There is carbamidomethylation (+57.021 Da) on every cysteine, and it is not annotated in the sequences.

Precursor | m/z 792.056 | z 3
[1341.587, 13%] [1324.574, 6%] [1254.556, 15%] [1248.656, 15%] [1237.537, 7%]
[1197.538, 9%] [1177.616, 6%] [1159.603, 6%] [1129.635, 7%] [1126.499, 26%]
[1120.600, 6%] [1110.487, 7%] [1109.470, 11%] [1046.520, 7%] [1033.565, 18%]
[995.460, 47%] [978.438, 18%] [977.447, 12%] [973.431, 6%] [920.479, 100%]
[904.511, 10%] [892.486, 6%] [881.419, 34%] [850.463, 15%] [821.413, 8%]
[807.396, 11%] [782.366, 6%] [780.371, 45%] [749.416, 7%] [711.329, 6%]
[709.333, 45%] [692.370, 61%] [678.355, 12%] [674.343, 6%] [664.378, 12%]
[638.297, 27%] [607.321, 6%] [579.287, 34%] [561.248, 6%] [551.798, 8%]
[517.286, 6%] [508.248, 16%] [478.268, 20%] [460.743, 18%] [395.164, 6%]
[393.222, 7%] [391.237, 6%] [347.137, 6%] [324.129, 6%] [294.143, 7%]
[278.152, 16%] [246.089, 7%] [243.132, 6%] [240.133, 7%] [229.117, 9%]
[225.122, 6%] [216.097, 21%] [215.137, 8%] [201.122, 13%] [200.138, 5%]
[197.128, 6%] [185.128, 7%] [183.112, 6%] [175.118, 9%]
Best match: LAAHDALVELSGAMNTAACSLMK
Probability: 99%
Runners-up: none in contention
Formula: C99H168N28O33S3 | Theoretical neutral mass: 2373.1491 Da | Matched intensity: 83% | Cleavages seen: 18 of 22 | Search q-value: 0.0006 | Protein match: Fumarate hydratase, mitochondrial (Fh, P97807) | Protein positions: 312-334 | Organism: Mus musculus | Neutral mass: 2373.146 Da | Order not fixed by the main ion series: L1-A2, A3-H4, V8-E9, M22-K23
Ion assignments: 183.112 = int(LS-18); 185.128 = b2; 201.122 = int(LS); 215.137 = int(EL-28); 216.097 = int(NT); 225.122 = int(EL-18); 229.117 = int(VE); 243.132 = int(EL); 246.089 = int(MN); 278.152 = y2; 324.129 = int(AHD); 347.137 = int(MNT); 391.237 = y3; 393.222 = b4; 395.164 = int(AAHD); 460.743 = b9^2+; 478.268 = y4; 508.248 = b5; 517.286 = b10^2+; 551.798 = b11-18^2+; 579.287 = b6; 638.297 = y5; 664.378 = a7; 692.370 = b7; 709.333 = y6; 780.371 = y7; 881.419 = y8; 892.486 = a9; 920.479 = b9; 977.447 = y9-18; 978.438 = y9-17; 995.460 = y9; 1033.565 = b10; 1109.470 = y10-17; 1120.600 = b11; 1126.499 = y10; 1159.603 = b12-18; 1177.616 = b12; 1197.538 = y11; 1237.537 = y12-17; 1248.656 = b13; 1254.556 = y12; 1324.574 = y13-17; 1341.587 = y13

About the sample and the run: Organism(s): Mus musculus. Conditions of this sample: genotype: wild type. Proteolytic enzyme: trypsin. Acquired on Q Exactive Plus with HCD.